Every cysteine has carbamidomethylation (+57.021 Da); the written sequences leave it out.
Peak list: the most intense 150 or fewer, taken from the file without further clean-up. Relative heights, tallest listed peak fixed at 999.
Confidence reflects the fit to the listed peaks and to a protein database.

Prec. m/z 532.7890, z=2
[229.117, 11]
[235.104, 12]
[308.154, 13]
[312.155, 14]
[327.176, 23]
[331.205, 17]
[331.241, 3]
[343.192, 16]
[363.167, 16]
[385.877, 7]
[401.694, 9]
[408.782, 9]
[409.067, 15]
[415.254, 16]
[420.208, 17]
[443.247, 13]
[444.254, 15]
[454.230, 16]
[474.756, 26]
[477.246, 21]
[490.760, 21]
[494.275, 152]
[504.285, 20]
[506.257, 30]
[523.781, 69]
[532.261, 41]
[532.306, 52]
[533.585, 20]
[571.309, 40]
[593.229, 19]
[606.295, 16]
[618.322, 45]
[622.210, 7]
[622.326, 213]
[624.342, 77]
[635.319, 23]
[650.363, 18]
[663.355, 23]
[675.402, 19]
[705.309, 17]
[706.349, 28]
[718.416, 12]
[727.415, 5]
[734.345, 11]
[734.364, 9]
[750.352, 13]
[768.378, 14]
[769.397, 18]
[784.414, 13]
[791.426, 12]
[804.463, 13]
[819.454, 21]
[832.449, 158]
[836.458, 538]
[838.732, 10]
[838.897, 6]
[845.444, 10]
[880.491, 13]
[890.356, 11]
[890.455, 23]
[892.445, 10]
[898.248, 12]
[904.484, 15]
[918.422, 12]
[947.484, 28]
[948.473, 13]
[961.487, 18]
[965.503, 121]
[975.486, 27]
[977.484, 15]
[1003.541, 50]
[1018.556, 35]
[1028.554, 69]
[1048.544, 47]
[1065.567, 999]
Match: VEK[hydroxyisobutyryl]QYGVR
Estimated probability: 90%
Mods: hydroxyisobutyrylation on K3
Share of listed intensity explained: 36%
Bond coverage: 6 of 7
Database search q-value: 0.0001
Protein's organism: Mus musculus
Residues the ladder does not order: G6-V7
Fragment annotation: 229.117: b2 | 331.205: y3 | 415.254: a3 | 443.247: b3 | 477.246: y4-NH3 | 494.275: y4 | 506.257: int K[hydroxyisobutyryl]QY | 523.781: precursor-H2O^2 | 571.309: b4 | 622.326: y5 | 734.364: b5 | 836.458: y6 | 890.455: b7 | 947.484: y7-H2O | 948.473: y7-NH3 | 965.503: y7

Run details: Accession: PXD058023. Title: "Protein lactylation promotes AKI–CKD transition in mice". The analysed material came from Mus musculus. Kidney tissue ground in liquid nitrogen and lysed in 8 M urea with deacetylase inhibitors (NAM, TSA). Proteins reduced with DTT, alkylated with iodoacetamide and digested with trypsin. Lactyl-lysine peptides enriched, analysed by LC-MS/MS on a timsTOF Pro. The sample: material: kidney. Enzyme used for proteolysis: trypsin. Instrument = timsTOF Pro. Charge deconvolution was applied to those fragments whose charge was readable.